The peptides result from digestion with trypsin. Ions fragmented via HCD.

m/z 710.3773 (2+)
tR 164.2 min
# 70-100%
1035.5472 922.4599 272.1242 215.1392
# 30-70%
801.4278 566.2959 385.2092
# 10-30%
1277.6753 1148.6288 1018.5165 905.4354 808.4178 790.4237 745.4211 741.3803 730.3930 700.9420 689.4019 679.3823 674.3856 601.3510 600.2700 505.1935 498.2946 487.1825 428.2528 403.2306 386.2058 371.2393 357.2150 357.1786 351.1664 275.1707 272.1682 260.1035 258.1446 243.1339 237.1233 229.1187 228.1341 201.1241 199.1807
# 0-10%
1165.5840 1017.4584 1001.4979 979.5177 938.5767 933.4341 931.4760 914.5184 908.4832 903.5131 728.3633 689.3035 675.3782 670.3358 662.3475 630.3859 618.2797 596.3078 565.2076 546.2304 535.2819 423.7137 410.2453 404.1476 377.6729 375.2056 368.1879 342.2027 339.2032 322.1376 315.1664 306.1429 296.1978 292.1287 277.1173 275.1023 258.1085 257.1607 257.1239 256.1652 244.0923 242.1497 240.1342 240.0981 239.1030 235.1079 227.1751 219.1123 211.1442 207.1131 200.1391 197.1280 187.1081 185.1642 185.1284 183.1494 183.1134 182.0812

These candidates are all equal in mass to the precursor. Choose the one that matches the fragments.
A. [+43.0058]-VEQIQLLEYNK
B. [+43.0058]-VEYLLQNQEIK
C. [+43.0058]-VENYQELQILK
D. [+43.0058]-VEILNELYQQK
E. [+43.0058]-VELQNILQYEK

Candidate D.

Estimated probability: 99%
Peak annotations: 275.1707 [y_2 +QK], 403.2306 [y_3 +Q], 566.2959 [y_4 +Y], 679.3823 [y_5 +L], 808.4178 [y_6 +E], 922.4599 [y_7 +N], 1035.5472 [y_8 +L], 1148.6288 [y_9 +I], 1277.6753 [y_10 +E], 272.1242 [b_2 +[+43.0058]-VE], 385.2092 [b_3 +I], 498.2946 [b_4 +L], 741.3803 [b_6 +NE], 257.1607 [y_2-18], 258.1446 [y_2-17], 386.2058 [y_3-17], 662.3475 [y_5-17], 790.4237 [y_6-18], 905.4354 [y_7-17], 1018.5165 [y_8-17], 357.2150 [a_3], 199.1807 [internal-IL-28], 200.1391 [internal-LN-28], 215.1392 [internal-EI-28], 227.1751 [internal-IL], 228.1341 [internal-LN], 243.1339 [internal-EI], 244.0923 [internal-NE], 257.1239 [internal-QQ], 292.1287 [internal-YQ], 357.1786 [internal-LNE]